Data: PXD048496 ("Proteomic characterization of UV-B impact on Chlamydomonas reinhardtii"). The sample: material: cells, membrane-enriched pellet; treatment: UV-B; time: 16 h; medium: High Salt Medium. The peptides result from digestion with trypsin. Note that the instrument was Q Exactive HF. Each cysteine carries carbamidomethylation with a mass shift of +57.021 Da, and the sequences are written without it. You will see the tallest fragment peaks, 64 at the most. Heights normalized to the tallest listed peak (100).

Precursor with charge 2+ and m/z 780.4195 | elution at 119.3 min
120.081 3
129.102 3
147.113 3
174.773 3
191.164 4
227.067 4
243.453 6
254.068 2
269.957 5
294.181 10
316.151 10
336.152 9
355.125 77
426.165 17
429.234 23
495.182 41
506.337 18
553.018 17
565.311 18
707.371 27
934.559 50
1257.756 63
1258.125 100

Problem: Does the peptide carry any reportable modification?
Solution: Yes. On the peptide: cyclisation to pyroglutamate on the N-terminus.

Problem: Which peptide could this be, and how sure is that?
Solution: (-17.03)-QDQASIISDLLVFK, very high

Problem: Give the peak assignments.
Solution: y1 = 147.113; y2 = 294.181; y4 = 506.337; y8 = 934.559; b2 = 227.067; b3 = 355.125; b4 = 426.165; y1-H2O = 129.102; b5-H2O = 495.182; int. ISD = 316.151; int. IISD = 429.234; immonium F = 120.081

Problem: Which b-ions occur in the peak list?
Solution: b2, b3 and b4.

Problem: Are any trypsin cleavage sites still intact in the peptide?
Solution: No missed cleavages.

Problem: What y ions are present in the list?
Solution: y1, y2, y4 and y8.

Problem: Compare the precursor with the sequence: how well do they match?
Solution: The calculated m/z is 780.4194, so the error is +0.1 ppm.